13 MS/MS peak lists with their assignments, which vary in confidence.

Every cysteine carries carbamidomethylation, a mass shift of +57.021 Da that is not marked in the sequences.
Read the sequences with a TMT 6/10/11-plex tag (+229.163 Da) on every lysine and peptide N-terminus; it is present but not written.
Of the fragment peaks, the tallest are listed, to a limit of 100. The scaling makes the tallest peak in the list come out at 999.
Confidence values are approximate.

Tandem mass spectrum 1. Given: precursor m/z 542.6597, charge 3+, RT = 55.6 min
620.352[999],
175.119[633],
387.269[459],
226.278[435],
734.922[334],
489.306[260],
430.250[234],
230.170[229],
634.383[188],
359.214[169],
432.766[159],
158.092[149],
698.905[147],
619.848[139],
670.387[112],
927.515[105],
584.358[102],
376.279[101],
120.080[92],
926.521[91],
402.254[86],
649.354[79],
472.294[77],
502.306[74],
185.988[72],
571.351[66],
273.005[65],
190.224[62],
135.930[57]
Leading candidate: unassigned

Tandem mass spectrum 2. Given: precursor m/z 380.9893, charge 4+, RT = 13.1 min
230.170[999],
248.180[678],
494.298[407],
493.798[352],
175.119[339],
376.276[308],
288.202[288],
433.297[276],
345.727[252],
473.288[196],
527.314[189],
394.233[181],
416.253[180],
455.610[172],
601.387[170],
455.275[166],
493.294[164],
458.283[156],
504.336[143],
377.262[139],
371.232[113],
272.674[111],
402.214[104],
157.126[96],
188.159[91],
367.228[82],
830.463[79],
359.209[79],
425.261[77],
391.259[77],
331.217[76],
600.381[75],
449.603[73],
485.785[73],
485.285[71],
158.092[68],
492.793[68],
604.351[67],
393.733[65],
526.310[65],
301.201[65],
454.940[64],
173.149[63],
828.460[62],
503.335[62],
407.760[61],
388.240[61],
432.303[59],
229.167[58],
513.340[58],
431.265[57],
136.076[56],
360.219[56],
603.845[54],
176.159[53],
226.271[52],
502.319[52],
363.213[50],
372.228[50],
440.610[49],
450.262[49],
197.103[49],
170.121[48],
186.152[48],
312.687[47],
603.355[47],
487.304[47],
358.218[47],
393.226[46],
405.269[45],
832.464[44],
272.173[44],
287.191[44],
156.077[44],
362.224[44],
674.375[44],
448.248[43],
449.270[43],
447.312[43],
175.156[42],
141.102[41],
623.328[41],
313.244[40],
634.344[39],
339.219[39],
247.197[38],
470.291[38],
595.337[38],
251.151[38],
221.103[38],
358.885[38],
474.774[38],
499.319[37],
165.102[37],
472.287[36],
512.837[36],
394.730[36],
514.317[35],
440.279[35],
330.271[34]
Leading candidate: EKDRTGK
Estimated probability: 0.70
Other candidates: anything else 0.30
Fragment ions:
mz,ion
230.170,cleaved tag
494.298,b4^2
376.276,y1
433.297,y2
345.727,y4^2
394.233,y5-18^2
416.253,b3^2
359.209,b1
331.217,a1
485.785,b4-17^2
394.730,y5-17^2

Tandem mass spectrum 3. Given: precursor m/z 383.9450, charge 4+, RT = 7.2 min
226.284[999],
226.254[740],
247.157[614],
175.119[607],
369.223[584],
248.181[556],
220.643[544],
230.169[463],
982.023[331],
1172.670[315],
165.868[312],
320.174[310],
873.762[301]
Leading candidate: no peptide assigned

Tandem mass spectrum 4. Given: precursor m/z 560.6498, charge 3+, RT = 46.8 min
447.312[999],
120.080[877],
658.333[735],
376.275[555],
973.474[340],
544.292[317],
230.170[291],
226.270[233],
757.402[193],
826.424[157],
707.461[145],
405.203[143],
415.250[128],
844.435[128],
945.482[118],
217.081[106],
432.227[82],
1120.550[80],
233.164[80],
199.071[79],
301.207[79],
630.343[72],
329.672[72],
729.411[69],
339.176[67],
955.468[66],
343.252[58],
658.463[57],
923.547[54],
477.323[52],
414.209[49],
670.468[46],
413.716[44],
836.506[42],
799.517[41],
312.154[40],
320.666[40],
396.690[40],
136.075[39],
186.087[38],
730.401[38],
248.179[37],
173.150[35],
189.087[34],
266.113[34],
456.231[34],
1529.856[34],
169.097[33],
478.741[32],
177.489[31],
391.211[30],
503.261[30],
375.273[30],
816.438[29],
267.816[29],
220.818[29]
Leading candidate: none found

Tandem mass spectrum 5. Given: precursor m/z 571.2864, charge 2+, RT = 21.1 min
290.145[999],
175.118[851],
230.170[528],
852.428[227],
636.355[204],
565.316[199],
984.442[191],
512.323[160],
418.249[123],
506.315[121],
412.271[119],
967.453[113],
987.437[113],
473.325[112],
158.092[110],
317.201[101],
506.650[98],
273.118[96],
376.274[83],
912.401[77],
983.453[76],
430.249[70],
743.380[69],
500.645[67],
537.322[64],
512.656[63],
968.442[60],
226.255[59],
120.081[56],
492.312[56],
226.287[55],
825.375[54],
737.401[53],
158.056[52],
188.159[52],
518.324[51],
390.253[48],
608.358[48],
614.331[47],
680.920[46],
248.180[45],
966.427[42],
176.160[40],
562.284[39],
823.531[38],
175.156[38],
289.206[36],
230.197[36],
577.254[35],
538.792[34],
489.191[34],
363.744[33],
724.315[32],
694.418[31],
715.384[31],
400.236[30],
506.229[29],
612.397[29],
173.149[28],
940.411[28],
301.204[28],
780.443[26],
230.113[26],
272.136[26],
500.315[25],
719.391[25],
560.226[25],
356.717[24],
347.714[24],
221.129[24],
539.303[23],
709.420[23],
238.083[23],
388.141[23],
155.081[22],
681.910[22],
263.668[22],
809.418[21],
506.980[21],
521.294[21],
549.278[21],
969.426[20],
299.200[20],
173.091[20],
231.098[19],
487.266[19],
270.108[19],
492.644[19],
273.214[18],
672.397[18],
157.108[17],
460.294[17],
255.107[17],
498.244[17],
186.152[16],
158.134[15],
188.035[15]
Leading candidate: unidentified

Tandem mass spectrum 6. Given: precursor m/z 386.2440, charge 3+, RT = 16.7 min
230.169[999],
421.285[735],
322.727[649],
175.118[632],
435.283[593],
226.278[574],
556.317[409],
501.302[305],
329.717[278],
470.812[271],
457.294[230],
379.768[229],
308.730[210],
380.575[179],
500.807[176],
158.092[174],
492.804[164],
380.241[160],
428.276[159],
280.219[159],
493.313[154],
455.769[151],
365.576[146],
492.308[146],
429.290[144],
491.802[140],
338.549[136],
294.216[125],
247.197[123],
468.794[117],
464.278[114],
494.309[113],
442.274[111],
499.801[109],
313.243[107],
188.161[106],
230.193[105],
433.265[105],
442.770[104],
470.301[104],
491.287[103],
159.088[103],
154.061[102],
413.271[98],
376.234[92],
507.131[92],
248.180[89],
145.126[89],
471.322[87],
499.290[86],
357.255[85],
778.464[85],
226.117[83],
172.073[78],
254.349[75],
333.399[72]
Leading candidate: not identified

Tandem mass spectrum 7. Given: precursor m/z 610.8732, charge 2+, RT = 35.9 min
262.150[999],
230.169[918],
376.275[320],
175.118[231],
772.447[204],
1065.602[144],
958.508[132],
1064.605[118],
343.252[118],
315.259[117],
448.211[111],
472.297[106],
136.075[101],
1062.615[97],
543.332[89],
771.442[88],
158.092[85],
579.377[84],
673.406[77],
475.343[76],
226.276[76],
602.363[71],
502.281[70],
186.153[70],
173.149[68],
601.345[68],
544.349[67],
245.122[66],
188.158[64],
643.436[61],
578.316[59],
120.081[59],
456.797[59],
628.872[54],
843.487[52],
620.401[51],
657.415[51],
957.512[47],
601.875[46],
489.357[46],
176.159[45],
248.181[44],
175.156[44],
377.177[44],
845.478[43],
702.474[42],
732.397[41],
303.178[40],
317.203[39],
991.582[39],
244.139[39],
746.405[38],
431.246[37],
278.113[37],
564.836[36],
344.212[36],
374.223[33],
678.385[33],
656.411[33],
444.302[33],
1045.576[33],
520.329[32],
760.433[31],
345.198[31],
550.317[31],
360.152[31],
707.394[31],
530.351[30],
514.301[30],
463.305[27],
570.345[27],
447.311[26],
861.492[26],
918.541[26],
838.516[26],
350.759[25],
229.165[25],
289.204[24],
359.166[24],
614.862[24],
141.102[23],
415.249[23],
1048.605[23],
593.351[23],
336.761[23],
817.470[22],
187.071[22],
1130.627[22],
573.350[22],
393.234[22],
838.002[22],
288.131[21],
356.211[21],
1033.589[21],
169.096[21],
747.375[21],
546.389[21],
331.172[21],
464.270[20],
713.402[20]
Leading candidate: NSAVMLK
Estimated probability: 0.80
Other candidates: anything else 0.20
Fragment ions:
mz,ion
230.169,cleaved tag
376.275,y1
602.363,precursor-17^2
502.281,b3
601.345,b4
620.401,y3
601.875,precursor-18^2
489.357,y2
845.478,b6
732.397,b5
431.246,b2
344.212,b1

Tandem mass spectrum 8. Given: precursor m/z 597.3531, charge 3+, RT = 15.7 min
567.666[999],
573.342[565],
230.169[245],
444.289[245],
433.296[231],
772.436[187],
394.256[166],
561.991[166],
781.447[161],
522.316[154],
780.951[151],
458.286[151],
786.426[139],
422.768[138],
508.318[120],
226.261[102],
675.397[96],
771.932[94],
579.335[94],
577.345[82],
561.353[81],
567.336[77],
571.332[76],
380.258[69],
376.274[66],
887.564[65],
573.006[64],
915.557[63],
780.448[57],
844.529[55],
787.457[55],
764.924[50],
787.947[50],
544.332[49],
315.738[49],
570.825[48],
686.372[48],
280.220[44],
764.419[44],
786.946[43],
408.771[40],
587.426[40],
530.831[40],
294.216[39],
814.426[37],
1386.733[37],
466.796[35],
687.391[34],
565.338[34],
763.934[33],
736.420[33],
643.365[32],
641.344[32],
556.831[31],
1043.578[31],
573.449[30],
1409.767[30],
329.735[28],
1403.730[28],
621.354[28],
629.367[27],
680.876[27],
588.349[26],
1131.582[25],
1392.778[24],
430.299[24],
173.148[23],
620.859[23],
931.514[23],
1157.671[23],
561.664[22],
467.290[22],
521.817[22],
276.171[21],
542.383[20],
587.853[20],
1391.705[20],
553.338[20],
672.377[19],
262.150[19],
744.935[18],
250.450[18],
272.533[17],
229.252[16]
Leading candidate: unidentified

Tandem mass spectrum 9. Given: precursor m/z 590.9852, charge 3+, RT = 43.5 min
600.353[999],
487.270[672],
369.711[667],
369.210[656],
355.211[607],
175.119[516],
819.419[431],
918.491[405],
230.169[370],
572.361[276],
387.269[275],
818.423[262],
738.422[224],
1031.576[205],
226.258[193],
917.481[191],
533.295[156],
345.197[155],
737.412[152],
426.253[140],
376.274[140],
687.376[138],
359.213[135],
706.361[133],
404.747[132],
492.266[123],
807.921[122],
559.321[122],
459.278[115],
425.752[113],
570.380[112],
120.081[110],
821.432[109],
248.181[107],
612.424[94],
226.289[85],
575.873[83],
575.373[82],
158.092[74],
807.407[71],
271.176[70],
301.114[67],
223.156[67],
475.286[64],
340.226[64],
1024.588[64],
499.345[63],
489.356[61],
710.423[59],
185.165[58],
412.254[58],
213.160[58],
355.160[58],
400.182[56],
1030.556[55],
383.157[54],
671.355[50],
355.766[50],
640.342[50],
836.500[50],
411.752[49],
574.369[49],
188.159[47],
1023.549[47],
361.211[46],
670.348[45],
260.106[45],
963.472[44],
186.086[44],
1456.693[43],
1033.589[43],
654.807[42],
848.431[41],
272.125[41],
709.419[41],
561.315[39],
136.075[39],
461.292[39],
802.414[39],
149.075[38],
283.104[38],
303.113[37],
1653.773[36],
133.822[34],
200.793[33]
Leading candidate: FDVDAADEKFR
Estimated probability: 0.65
Other candidates: anything else 0.35
Fragment ions:
mz,ion
175.119,y1
230.169,cleaved tag
533.295,y7^2
706.361,b4
404.747,y4^2
492.266,b2
120.081,imm F
158.092,y1-17
340.226,y3^2
640.342,y9^2
963.472,b7
848.431,b6

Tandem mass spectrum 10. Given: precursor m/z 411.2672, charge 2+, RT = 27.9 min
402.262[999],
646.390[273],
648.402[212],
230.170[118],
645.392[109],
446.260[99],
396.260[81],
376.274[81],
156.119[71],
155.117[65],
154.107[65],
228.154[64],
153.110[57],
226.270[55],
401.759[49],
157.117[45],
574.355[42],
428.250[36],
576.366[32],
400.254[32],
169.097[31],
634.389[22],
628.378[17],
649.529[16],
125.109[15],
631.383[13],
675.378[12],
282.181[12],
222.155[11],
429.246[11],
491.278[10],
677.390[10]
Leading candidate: unidentified

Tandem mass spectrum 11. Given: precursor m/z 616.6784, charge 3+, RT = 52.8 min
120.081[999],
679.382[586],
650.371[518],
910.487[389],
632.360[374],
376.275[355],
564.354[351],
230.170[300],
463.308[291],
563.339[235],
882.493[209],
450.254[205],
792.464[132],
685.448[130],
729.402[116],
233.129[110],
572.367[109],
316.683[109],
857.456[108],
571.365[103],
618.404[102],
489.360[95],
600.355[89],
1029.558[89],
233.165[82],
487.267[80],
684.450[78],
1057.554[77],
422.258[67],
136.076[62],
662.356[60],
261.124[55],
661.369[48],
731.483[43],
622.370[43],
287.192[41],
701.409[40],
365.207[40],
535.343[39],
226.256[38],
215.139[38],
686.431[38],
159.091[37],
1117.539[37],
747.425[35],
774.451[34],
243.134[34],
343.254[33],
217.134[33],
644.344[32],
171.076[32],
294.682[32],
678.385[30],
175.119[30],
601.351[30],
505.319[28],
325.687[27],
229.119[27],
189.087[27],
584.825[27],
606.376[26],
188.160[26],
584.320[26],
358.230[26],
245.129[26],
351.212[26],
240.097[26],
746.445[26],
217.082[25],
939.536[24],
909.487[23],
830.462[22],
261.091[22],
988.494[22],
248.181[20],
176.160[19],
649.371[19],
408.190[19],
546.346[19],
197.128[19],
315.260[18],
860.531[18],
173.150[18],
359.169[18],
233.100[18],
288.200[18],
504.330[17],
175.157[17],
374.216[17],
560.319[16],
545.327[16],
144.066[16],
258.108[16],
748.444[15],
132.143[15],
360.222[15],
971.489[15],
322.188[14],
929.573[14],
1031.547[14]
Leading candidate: QELEQMEIELK
Estimated probability: 0.98
Other candidates: none
Formula: C75[13C]8H140N16[15N]2O26S
Mass error: +1.0 ppm
Bonds covered: 10 of 10
Fragment ions:
mz,ion
376.275,y1
230.170,cleaved tag
729.402,b4
572.367,a3
857.456,b5
618.404,y3
489.360,y2
600.355,b3
487.267,b2
422.258,y5-17^2
731.483,y4
1117.539,b7
358.230,b1
988.494,b6
860.531,y5
560.319,y7^2
Likely co-fragmented peptide: GYISPYFINTSK, 3+, precursor 616.68. Ions: b2 450.254, y2 463.308, b3 563.339, y3 564.354, b4 650.371, b5 747.425, b6 910.487, b7 1057.554

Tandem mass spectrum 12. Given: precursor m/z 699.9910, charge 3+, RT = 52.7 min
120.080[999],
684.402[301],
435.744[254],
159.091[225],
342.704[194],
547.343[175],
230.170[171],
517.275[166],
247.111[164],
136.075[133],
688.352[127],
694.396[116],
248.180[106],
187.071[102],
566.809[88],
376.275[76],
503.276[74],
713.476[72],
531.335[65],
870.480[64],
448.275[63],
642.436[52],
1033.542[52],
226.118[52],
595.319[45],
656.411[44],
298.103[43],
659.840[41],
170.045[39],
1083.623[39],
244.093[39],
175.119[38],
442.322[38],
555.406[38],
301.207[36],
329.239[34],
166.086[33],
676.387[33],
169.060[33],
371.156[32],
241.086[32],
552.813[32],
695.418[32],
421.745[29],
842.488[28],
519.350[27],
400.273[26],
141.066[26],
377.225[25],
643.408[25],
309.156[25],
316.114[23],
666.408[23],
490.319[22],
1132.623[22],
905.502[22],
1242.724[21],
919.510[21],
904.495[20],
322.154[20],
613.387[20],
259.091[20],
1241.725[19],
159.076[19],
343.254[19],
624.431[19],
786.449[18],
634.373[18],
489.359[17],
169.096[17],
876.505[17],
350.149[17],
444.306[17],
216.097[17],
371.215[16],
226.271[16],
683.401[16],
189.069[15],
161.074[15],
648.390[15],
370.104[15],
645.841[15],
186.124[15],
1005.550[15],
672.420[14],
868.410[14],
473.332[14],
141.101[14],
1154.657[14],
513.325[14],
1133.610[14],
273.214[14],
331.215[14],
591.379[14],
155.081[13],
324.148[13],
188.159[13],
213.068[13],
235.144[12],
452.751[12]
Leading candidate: no confident match

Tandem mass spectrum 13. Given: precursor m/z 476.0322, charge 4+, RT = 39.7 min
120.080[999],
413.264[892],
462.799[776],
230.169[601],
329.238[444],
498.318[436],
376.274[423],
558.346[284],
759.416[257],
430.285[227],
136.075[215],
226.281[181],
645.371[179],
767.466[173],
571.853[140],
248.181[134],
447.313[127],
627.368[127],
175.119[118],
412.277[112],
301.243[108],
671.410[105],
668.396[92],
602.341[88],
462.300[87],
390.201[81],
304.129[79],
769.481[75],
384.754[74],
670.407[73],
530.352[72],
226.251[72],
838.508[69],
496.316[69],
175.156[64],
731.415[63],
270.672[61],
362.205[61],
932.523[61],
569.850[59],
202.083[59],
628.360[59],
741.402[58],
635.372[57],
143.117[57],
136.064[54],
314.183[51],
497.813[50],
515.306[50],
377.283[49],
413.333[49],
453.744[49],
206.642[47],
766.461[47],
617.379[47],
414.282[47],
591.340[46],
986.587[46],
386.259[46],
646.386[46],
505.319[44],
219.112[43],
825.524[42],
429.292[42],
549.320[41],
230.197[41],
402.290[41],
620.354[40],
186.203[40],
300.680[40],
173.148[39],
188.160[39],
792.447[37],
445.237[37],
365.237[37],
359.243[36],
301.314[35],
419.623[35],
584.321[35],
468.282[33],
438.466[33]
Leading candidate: no reliable match

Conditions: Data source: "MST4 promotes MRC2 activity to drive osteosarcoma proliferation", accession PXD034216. Species of origin: Homo sapiens. The protease here was trypsin. Fragmentation: HCD; instrument: Orbitrap Fusion.